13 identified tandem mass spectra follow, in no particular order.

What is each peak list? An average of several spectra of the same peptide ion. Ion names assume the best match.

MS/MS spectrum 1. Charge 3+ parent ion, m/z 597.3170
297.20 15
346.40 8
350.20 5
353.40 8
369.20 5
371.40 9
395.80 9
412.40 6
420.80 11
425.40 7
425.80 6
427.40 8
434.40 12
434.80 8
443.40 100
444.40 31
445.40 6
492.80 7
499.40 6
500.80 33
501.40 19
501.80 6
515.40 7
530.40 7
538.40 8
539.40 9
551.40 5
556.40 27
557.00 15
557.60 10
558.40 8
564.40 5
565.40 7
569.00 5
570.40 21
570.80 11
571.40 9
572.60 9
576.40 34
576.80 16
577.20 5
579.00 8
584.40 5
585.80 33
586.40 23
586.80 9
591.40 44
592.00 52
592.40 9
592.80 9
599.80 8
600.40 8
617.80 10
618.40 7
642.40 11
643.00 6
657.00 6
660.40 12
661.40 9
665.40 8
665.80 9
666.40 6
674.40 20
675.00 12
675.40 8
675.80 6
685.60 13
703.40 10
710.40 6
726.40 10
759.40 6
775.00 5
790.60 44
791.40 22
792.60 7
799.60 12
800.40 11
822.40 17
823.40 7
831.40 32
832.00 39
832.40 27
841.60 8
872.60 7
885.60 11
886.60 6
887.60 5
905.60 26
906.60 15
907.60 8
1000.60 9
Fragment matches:
y3 346.40
y4 443.40
y6 703.40
y7 790.60
y8 905.60
y14++ 775.00
y15++ 831.40
b3 371.40
b4 499.40
b6 685.60
b8 885.60
b9 1000.60
b9++ 500.80
b12++ 674.40
y4-H2O 425.40
b3-H2O 353.40
b5-H2O or y5-H2O 538.40
b5-NH3 or y5-NH3 539.40
y5 or b5 556.40
y11++ or b11++ 617.80
parent-H2O+++ 591.40
y4 13C 444.40
y7 13C 791.40
b8 13C 886.60
y8 13C 906.60
Putative peptide: KLEKGESIDSM(ox)IPAQK
Estimated confidence: 99%
Close rivals: -
Monoisotopic mass: 1788.9292 Da

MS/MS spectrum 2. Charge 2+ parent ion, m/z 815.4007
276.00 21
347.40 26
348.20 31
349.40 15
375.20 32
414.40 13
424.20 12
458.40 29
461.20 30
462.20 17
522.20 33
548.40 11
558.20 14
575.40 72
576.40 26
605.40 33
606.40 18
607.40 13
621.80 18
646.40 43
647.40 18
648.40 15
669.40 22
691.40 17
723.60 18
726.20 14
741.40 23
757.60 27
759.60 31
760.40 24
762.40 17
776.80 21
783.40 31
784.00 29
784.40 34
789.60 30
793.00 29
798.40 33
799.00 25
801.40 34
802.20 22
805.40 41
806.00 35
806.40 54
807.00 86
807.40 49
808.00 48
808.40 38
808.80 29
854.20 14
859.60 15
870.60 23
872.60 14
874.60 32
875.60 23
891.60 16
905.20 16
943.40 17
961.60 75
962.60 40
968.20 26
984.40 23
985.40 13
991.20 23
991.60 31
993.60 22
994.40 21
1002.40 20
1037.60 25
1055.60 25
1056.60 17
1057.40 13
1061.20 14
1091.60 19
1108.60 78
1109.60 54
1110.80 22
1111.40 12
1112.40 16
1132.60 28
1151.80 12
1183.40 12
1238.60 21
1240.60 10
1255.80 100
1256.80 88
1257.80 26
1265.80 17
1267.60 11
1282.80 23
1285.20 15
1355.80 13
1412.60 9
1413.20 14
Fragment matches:
y3 348.20
y4 461.20
y5 575.40
y6 646.40
y7 759.60
y8 874.60
y9 961.60
y10 1108.60
y11 1255.80
b4 375.20
b5 522.20
b6 669.40
b10 1055.60
b12 1282.80
y10-NH3 1091.60
b10-H2O 1037.60
parent-H2O++ 806.40
y5 13C 576.40
y6 13C 647.40
y8 13C 875.60
y9 13C 962.60
b10 13C 1056.60
y10 13C 1109.60
y11 13C 1256.80
Putative peptide: M(ox)AGVFFSDLANLNSK
Estimated confidence: 99%
Close rivals: -
Monoisotopic mass: 1628.7868 Da

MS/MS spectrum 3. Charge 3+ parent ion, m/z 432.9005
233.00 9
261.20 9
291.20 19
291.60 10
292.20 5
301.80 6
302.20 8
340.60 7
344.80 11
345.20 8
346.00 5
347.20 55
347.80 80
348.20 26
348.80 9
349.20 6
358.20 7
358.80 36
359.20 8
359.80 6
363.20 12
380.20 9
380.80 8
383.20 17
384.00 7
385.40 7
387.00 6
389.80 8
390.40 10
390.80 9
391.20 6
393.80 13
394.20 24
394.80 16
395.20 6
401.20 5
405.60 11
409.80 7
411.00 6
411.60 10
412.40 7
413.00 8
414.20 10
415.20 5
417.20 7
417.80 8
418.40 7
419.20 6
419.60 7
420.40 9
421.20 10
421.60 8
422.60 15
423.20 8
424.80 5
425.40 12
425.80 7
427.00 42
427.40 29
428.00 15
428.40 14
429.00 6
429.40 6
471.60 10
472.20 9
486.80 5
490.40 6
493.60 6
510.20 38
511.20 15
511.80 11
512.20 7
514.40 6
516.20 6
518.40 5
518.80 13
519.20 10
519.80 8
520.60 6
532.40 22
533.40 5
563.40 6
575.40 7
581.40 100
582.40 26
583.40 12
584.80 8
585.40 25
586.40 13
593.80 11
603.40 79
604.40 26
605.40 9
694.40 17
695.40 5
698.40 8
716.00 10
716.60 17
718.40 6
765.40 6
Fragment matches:
y3 363.20
y4 510.20
y5 581.40
y6 694.40
y6++ 347.80
y7 765.40
y7++ 383.20
y10++ 518.80
b2 261.20
b5 532.40
b6 603.40
b7 716.60
b7++ 358.80
parent-H2O+++ 427.00
y4 13C 511.20
b5 13C 533.40
y5 13C 582.40
b6 13C 604.40
y6 13C 695.40
Putative peptide: FLSALALAM(ox)SEK
Estimated confidence: 99%
Close rivals: -
Monoisotopic mass: 1295.6795 Da

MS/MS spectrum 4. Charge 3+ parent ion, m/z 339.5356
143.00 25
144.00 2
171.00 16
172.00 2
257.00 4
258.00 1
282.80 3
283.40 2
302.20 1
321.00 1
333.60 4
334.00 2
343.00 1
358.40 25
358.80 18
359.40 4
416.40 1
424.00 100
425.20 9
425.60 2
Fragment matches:
y6++ 358.40
y7++ 424.00
b2 or b4-H2O++ 171.00
parent-H2O+++ 333.60
Putative peptide: GLMGEIIKR
Estimated confidence: 98%
Close rivals: -
Monoisotopic mass: 1015.5848 Da

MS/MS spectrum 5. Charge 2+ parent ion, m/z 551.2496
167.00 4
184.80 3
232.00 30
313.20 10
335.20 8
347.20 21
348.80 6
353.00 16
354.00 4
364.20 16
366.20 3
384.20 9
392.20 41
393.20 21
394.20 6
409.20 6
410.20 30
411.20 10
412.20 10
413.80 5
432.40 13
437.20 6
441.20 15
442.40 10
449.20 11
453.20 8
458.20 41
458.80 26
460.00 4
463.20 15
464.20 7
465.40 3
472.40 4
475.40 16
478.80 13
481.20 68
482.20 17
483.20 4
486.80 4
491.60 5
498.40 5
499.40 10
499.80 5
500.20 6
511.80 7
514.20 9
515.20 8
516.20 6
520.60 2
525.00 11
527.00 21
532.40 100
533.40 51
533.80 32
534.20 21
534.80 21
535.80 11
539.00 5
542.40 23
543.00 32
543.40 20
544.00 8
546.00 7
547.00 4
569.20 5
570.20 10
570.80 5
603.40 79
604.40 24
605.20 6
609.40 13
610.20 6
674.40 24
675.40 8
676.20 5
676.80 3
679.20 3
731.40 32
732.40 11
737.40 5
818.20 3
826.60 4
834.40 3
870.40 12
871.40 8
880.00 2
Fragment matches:
y3 347.20
y4 475.40
y5 532.40
y6 603.40
y7 674.40
y8 731.40
y8++ 366.20
y10++ 458.20
y11++ 486.80
b6 499.40
b7 570.20
b10 870.40
b5-H2O 410.20
b6-H2O 481.20
b8-H2O 609.40
b9-H2O 737.40
parent-H2O++ 542.40
b5-H2O 13C 411.20
b6-H2O 13C 482.20
y6 13C 604.40
y7 13C 675.40
y8 13C 732.40
b10 13C 871.40
Putative peptide: EGPSGAAGQDGR
Estimated confidence: 99%
Close rivals: -
Monoisotopic mass: 1100.4847 Da

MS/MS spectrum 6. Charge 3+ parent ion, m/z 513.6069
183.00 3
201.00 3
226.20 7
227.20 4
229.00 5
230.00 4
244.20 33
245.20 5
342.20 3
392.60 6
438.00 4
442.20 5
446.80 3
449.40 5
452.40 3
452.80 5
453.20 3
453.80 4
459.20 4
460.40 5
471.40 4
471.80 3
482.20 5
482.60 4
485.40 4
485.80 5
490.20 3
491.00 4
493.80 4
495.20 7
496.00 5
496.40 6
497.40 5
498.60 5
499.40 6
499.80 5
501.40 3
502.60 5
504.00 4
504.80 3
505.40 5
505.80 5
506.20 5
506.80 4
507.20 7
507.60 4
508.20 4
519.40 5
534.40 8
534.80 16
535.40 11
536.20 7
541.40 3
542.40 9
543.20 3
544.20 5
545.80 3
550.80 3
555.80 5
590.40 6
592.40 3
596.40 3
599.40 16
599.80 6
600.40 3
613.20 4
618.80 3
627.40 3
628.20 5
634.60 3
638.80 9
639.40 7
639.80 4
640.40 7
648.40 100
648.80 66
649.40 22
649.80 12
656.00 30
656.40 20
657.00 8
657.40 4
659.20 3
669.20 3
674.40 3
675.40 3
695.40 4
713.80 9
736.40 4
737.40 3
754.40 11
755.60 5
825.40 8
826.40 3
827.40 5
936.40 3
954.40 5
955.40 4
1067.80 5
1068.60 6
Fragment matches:
y2 244.20
y10 1068.60
y10++ 534.80
y11++ 599.40
y12++ 656.00
y13++ 713.80
b4 471.40
b5 542.40
b8 825.40
b12++ 648.40
y7-NH3 754.40
y7-NH3 13C 755.60
b8 13C 826.40
Putative peptide: LDIEAPEGNIKDPK
Estimated confidence: 99%
Close rivals: -
Monoisotopic mass: 1537.7988 Da

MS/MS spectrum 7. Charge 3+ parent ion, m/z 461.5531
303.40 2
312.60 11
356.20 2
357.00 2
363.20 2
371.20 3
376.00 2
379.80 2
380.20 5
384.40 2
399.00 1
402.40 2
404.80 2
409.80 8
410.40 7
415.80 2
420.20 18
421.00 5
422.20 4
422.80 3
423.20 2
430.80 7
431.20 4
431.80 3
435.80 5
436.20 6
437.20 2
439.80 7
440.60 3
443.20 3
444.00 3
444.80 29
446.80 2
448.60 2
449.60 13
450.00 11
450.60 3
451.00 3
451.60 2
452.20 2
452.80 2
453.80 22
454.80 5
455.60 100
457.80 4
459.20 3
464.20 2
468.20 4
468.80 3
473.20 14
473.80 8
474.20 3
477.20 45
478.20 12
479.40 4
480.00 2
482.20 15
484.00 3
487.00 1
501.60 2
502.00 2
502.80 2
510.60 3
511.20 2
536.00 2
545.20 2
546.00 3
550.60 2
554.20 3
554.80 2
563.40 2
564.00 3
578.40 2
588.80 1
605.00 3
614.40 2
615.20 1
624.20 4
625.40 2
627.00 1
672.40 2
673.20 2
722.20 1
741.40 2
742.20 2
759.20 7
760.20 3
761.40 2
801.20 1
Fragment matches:
y3 363.20
y4 420.20
y5 477.20
y6 624.20
y6++ 312.60
b8 759.20
b9++ 453.80
b10++ 482.20
b9-H2O++ 444.80
b10-H2O++ 473.20
parent-H2O+++ 455.60
y5 13C 478.20
b8 13C 760.20
Putative peptide: AHSVYGGSFGGSTR
Estimated confidence: 99%
Close rivals: -
Monoisotopic mass: 1381.6375 Da

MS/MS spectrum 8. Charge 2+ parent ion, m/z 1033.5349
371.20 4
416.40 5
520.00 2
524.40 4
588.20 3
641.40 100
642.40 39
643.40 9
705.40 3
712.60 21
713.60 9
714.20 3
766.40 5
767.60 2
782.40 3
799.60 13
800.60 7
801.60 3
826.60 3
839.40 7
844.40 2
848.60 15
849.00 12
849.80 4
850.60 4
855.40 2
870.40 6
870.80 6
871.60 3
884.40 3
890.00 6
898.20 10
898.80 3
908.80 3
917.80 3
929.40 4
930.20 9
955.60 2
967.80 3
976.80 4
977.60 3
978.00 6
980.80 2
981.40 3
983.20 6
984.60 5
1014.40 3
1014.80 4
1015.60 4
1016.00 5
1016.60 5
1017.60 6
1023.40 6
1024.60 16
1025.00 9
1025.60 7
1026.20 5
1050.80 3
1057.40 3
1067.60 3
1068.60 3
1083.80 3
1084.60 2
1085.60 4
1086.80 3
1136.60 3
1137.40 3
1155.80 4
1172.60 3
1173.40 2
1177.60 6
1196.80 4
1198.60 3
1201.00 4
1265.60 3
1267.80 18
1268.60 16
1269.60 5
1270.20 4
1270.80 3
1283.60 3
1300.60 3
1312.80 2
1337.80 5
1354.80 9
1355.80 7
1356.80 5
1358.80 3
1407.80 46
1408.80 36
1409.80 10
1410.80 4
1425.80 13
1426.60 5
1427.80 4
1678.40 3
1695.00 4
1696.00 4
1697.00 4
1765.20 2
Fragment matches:
y3 416.40
y5 641.40
y6 712.60
y7 799.60
y10 1085.60
y16++ 848.60
y17++ 898.20
b12 1196.80
b13 1267.80
b14 1354.80
b15 1425.80
y10-H2O 1067.60
b14-NH3 1337.80
b15-H2O 1407.80
parent-H2O++ 1024.60
y5 13C 642.40
y6 13C 713.60
y7 13C 800.60
b14 13C 1355.80
b15-H2O 13C 1408.80
Putative peptide: (ac)-ASAVPAQVQSSQASAPQLQR
Estimated confidence: 99%
Close rivals: -
Monoisotopic mass: 2065.0552 Da | Protein's organism: Danio rerio

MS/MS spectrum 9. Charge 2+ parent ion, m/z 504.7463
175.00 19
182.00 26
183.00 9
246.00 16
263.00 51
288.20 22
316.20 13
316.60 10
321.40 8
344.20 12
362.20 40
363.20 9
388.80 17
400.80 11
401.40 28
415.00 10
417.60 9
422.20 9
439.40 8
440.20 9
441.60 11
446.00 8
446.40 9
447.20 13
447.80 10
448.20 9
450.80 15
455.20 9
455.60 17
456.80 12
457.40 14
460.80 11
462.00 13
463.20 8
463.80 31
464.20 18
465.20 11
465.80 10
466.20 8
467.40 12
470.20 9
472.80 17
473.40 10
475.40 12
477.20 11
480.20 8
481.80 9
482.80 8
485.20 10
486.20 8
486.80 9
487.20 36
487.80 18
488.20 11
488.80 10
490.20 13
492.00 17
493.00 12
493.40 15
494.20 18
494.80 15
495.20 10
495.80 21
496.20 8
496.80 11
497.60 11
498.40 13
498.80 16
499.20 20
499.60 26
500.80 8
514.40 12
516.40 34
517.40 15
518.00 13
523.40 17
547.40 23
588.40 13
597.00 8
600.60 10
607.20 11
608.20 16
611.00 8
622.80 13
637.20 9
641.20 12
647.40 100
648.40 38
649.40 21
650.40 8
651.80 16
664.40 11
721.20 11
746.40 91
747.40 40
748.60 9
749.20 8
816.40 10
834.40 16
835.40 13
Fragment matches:
y1 175.00
y2 288.20
y3 401.40
y4 516.40
y5 647.40
y6 746.40
b2 263.00
b3 362.20
b5 608.20
b6 721.20
b7 834.40
b3-H2O 344.20
b7-H2O 816.40
parent-H2O++ 495.80
b3 13C 363.20
y4 13C 517.40
y5 13C 648.40
y6 13C 747.40
Putative peptide: DM(ox)VMDLIR
Estimated confidence: 99%
Close rivals: -
Monoisotopic mass: 1007.4780 Da

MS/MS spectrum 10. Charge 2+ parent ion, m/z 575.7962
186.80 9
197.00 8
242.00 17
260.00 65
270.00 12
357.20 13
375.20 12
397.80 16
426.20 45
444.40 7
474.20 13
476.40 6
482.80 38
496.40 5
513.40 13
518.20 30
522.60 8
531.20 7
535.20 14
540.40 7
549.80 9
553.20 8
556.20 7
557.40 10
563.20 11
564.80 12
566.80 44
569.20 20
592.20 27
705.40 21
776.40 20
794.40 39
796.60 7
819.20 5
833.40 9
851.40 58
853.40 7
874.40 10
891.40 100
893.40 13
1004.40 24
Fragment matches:
y2 260.00
y3 375.20
y5 569.20
y7 794.40
y7++ 397.80
y8 851.40
y8++ 426.20
y9++ 482.80
y10++ 518.20
b4 357.20
b9 891.40
b10 1004.40
y8-H2O 833.40
b9-NH3 874.40
b8 or y7-H2O 776.40
parent-H2O++ 566.80
Putative peptide: DALGPQGHDIK
Estimated confidence: 99%
Close rivals: -
Monoisotopic mass: 1149.5778 Da

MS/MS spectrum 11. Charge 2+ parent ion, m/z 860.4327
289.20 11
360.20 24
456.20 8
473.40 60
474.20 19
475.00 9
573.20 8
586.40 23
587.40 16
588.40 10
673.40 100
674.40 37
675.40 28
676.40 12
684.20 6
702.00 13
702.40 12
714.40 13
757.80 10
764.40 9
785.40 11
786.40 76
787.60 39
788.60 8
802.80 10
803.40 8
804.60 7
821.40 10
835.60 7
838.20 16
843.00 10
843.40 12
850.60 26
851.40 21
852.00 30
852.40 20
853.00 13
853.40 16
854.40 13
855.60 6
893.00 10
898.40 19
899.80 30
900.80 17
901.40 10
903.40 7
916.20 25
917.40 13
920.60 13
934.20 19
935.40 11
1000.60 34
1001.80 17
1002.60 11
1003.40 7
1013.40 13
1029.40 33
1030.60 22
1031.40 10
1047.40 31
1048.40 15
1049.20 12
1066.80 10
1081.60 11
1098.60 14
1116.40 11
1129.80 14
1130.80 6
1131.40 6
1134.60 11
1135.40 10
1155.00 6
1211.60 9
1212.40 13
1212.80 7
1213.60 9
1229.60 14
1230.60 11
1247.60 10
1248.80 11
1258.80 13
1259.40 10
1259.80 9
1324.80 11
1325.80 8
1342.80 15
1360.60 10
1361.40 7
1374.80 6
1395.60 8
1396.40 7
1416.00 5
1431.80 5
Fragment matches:
y2 289.20
y3 360.20
y4 473.40
y5 586.40
y6 673.40
y7 786.40
y9 1000.60
y10 1129.80
y11 1258.80
b8 821.40
b9 934.20
b10 1047.40
b11 1134.60
b12 1247.60
b13 1360.60
b14 1431.80
y4-NH3 456.20
b6-H2O 573.20
b8-H2O 803.40
b10-H2O 1029.40
b11-H2O 1116.40
b12-H2O 1229.60
b13-H2O 1342.80
y4 13C 474.20
y6 13C 674.40
y7 13C 787.60
b10-H2O 13C 1030.60
b10 13C 1048.40
y10 13C 1130.80
b11 13C 1135.40
b12-H2O 13C 1230.60
b13 13C 1361.40
Putative peptide: GMGTDEETIISILANR
Estimated confidence: 99%
Close rivals: -
Monoisotopic mass: 1718.8509 Da

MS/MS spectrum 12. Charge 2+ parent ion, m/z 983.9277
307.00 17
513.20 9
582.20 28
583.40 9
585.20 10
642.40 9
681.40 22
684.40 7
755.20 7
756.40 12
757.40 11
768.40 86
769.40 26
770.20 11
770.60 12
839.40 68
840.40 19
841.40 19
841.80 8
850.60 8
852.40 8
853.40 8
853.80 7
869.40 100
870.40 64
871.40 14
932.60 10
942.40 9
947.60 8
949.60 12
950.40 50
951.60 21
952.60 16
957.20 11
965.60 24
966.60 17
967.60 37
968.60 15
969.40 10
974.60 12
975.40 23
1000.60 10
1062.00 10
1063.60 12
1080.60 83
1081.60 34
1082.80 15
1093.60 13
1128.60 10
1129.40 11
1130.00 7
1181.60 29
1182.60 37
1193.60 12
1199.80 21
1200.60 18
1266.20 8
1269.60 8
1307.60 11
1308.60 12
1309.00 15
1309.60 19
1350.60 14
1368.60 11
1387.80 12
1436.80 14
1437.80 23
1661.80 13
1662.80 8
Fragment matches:
y2 307.00
y4 582.20
y5 681.40
y6 768.40
y7 839.40
y8 967.60
y9 1080.60
y10 1193.60
y11 1307.60
y12 1436.80
b9 1000.60
b10 1128.60
b11 1199.80
y8-NH3 950.40
y9-NH3 1063.60
b5-H2O 513.20
b6-H2O 642.40
b7-H2O 756.40
b8-H2O 869.40
b11-H2O 1181.60
b11-NH3 1182.60
b12-NH3 1269.60
b13-NH3 1368.60
y6 13C 769.40
y7 13C 840.40
b8-H2O 13C 870.40
y8-NH3 13C 951.60
y8 13C 968.60
y9 13C 1081.60
Putative peptide: EGESQENIIQASVC(cam)DC(cam)K
Estimated confidence: 99%
Close rivals: -
Monoisotopic mass: 1965.8408 Da | Protein's organism: Danio rerio

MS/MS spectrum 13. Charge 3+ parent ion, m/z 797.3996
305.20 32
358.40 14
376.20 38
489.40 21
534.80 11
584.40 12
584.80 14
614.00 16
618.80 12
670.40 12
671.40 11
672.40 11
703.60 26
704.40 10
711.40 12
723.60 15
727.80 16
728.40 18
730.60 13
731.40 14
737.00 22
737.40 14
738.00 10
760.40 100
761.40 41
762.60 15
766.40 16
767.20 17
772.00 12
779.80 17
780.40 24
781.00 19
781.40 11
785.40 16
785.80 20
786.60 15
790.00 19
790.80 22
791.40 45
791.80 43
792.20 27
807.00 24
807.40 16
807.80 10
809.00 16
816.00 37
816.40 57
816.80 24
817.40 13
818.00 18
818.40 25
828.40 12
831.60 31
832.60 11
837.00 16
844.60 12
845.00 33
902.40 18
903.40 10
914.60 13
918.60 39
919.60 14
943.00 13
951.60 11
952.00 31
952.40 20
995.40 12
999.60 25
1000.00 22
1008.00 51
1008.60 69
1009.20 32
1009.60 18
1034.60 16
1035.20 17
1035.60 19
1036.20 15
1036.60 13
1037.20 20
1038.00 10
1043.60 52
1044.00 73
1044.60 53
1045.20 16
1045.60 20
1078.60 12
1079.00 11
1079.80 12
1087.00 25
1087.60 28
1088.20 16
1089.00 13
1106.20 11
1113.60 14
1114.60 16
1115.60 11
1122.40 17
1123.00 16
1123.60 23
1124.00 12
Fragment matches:
y3 305.20
y4 376.20
y5 489.40
y7 703.60
y8 760.40
y9 831.60
y10 918.60
b13++ 737.00
b14++ 780.40
b15++ 816.00
b16++ 844.60
b18++ 951.60
b19++ 1008.00
b20++ 1044.00
parent-H2O+++ 791.40
y7 13C 704.40
y8 13C 761.40
y9 13C 832.60
y10 13C 919.60
Putative peptide: AHC(cam)PIYLVNVSSMSAGDVLASAK
Estimated confidence: 99%
Close rivals: -
Monoisotopic mass: 2389.1770 Da

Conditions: The sample originates from Danio rerio. MS/MS fragmentation: CID. MS2 resolution: low (0.5 m/z tolerance).